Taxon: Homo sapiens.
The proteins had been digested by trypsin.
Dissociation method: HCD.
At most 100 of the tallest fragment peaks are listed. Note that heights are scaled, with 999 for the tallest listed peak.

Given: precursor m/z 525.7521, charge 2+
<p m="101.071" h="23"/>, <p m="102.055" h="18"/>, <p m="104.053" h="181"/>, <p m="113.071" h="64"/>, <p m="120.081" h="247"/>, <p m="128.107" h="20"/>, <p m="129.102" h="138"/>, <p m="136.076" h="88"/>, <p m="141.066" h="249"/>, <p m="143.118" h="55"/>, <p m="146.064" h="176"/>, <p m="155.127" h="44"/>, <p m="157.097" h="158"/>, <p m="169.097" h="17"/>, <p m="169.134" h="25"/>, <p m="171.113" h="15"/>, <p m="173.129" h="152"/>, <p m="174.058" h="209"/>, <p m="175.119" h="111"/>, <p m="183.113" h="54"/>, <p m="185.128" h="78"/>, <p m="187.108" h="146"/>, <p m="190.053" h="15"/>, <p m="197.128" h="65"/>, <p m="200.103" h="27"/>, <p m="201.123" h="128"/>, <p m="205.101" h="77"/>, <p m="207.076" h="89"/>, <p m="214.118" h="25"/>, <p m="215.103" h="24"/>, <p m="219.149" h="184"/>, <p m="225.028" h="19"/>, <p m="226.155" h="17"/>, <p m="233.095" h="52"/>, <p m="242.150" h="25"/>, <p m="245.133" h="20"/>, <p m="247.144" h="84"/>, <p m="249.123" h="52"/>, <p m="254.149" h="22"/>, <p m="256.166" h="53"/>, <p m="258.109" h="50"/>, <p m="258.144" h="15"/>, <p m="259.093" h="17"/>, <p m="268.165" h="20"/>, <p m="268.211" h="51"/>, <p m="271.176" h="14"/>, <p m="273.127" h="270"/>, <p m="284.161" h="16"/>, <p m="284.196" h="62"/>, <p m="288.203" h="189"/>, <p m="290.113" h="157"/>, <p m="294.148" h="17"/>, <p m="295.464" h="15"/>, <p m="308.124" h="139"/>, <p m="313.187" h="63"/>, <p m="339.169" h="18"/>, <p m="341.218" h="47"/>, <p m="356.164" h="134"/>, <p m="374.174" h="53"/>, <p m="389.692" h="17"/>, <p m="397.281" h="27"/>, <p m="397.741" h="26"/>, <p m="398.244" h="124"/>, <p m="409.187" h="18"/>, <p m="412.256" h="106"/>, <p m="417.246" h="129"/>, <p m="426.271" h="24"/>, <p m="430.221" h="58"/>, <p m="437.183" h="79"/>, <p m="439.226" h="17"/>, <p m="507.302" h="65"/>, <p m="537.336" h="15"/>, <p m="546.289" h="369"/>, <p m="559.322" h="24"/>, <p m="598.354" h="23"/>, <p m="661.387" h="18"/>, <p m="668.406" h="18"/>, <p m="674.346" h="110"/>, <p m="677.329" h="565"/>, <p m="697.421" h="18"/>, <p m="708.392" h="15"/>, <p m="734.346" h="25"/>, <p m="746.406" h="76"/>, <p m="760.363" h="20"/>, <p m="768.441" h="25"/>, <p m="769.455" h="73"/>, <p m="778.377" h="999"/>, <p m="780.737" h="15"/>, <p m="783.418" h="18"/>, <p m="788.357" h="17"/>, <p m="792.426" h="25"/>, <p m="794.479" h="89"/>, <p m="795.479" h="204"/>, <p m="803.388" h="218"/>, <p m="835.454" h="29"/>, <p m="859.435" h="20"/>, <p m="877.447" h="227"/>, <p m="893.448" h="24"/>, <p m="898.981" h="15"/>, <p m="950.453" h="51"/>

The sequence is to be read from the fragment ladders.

Neutral precursor mass: 1049.490 Da, from m/z 525.7521 at charge 2+.

Series: y; read from: C-terminus; start: water plus a proton (19.018):
y1 175.119: +156.101 = R
y2 288.203: +113.084 = L/I
y3 417.246: +129.043 = E
y4 546.289: +129.043 = E
y5 677.329: +131.040 = M
y6 778.377: +101.048 = T
y7 877.447: +99.070 = V
Delta (MH+ - last y): 173.05 = M with the terminal +42.01

b ladder from the N-terminus, baseline proton = 1.007:
b1 174.058: +173.051 = M with the terminal +42.01
b2 273.127: +99.069 = V
b3 374.174: +101.047 = T

The sequence assigned to this spectrum is (ac)-MVTMEELR, and its computed mass is 1049.489 Da. The masses do not tell L from I, so that choice is not read from the ladders.

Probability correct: 0.99
Assigned peaks: 102.055 = Imm-E | 104.053 = Imm-M | 146.064 = a1 | 173.129 = internal-VT-CO | 174.058 = b1 | 175.119 = y1 | 183.113 = internal-VT-H2O | 201.123 = internal-VT | 205.101 = internal-TM-CO | 233.095 = internal-TM | 245.133 = a2 | 259.093 = internal-EE | 271.176 = y2-NH3 | 273.127 = b2 | 288.203 = y2 | 339.169 = y5²⁺ | 356.164 = b3-H2O | 374.174 = b3 | 389.692 = y6²⁺ | 417.246 = y3 | 430.221 = y7-H2O²⁺ | 439.226 = y7²⁺ | 546.289 = y4 | 677.329 = y5 | 760.363 = y6-H2O | 778.377 = y6 | 859.435 = y7-H2O | 877.447 = y7